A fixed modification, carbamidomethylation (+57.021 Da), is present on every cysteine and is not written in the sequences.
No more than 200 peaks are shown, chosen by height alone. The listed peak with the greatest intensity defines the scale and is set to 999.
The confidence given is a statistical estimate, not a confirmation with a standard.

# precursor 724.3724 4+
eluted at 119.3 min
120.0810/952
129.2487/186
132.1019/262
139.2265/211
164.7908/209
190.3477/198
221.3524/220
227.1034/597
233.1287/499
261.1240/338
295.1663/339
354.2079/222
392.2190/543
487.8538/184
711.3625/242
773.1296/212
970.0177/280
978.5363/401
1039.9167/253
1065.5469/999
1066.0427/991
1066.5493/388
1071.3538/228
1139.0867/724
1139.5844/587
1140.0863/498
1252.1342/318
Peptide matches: {"DTFQSVYKKLTGREVTFEFPEPYL": "possible, 60%"}
Precursor neutral mass: 2893.460 Da
Annotation: {"1065.5469": "b18++", "1066.0427": "b18++ M+1", "120.0810": "Imm-F", "1139.0867": "b19++", "227.1034": "PE internal", "1139.5844": "b19++ M+1", "392.2190": "y3", "233.1287": "PY-CO internal", "1140.0863": "b19++ M+2", "1066.5493": "b18++ M+2", "295.1663": "y2", "261.1240": "PY internal", "1252.1342": "b21++", "132.1019": "y1"}

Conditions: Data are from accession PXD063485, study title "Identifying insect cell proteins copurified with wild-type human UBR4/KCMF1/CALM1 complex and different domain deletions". The sample was sourced from Trichoplusia ni. Experimental condition: strain: High Five cells; material: purified recombinant human UBR4/KCMF1/CALM1 complex with copurified insect proteins; extract: HisTrap affinity and size-exclusion purification. Digestion was done with Asp-N. Instrument = Orbitrap Exploris 480; fragmentation = HCD.